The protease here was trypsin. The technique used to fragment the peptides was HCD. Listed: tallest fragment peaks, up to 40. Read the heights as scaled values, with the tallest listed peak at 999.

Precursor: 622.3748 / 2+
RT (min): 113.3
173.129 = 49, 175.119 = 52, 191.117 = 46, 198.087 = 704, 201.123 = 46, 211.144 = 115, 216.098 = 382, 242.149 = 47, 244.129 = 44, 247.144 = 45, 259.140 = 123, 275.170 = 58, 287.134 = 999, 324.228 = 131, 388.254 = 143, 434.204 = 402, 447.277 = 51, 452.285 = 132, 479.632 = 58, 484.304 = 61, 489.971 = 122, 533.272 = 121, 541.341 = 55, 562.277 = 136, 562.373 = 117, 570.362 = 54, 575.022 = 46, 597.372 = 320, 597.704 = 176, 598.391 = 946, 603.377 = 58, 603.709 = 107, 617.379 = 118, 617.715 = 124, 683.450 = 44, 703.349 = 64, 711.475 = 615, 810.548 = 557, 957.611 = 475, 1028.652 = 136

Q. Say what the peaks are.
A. y2 at 275.170, y3 at 388.254, y5 at 598.391, y6 at 711.475, y7 at 810.548, y8 at 957.611, y9 at 1028.652, b2 at 216.098, b3 at 287.134, b4 at 434.204, b5 at 533.272, b2-H2O at 198.087, a3 at 259.140, LP internal at 211.144, LQ internal at 242.149, FV internal at 247.144, LPI internal at 324.228, PILQ internal at 452.285

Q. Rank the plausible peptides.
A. (carb)-TAAFVLPILQK - very high

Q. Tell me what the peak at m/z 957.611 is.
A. m/z 957.611 is y8: the last 8 residues (FVLPILQK), charge 1+.

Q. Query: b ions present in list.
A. b2, b3, b4 and b5.

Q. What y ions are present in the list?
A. y2, y3, y5, y6, y7, y8 and y9.